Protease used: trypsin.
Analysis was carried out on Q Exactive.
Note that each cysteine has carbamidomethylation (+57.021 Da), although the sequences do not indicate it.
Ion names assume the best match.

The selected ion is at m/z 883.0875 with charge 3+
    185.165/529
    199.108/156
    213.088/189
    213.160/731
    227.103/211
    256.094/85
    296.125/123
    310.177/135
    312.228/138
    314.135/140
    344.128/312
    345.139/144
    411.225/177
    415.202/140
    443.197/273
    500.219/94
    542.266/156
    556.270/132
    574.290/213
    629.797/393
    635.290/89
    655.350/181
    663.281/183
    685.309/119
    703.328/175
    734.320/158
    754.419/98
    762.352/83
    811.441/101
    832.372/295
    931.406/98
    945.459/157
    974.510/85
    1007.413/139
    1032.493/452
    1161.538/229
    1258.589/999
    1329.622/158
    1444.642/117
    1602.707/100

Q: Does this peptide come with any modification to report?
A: No.

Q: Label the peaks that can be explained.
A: {"y2": 310.177, "y3": 411.225, "y4": 574.290, "y5": 703.328, "y6": 832.372, "y7": 945.459, "y8": 1032.493, "y9": 1161.538, "y10": 1258.589, "y10²⁺": 629.797, "y11": 1329.622, "y12": 1444.642, "y14": 1602.707, "b2": 213.160, "b3": 312.228, "b6": 655.350, "b7": 754.419, "b8": 811.441, "b9": 974.510, "a2": 185.165, "int PE-CO": 199.108, "int PD": 213.088, "int PE": 227.103, "int PES-H2O": 296.125, "int PES": 314.135, "int PDM": 344.128, "int AGTD": 345.139, "int VPDM": 443.197, "int PDMVG": 500.219, "int PDMVGY": 663.281, "int PESLEE": 685.309}

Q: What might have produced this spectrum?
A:
1. VIVPDMVGYAGTDAPESLEEYTYK (confident)

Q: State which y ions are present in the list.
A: y2, y3, y4, y5, y6, y7, y8, y9, y10, y11, y12 and y14.

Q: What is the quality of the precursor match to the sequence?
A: Calc. m/z 883.0876, error -0.2 ppm.

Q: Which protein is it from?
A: AB hydrolase-1 domain-containing protein (FUG_LOCUS103955, A0A2H3FI18, Gibberella zeae), residues 67 to 90.

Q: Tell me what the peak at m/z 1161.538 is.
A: The ion observed at m/z 1161.538 is y9. It represents the last 9 residues (ESLEEYTYK), charge 1+.